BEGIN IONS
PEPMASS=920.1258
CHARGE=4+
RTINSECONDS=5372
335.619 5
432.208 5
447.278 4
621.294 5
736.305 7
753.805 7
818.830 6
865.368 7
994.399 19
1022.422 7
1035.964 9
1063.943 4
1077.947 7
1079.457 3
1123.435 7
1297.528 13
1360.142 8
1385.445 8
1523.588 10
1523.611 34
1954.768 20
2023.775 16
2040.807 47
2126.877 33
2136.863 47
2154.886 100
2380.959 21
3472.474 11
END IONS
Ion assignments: 621.294 = y5, 736.305 = y6, 753.805 = b12++, 865.368 = y7, 994.399 = y8, 1077.947 = b18++, 1123.435 = y9, 1297.528 = y11, 1523.611 = y13, 1954.768 = b16, 2023.775 = b17-H2O, 2126.877 = a18, 2136.863 = b18-H2O, 2154.886 = b18, 2380.959 = b20
Shortlist: {"SC[Carbamidomethyl]AC[Carbamidomethyl]TTC[Carbamidomethyl]HC[Carbamidomethyl]IVREGFDSLPESSEEEDDMLDK": "90%"}
Modifications: carbamidomethylation on C2, carbamidomethylation on C4, carbamidomethylation on C7 and carbamidomethylation on C9 | Formula: C146H229N41O60S5 | Precursor mass error: +0.2 ppm | Cleavages seen: 9 of 30 | Precursor neutral mass: 3676.474 Da | Order taken from the database: S1-R12, E13-D16, S17-L18, P19-E20, D27-K31

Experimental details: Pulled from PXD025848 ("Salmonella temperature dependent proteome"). Sample: Salmonella enterica subsp. enterica serovar Typhimurium str. 14028S. Recorded for this sample: strain: 14028s (NCTC 12023); genotype: wild type; material: whole cell lysate; treatment: growth temperature 20 °C; medium: LB medium. Protease used: trypsin. MS used: Q Exactive.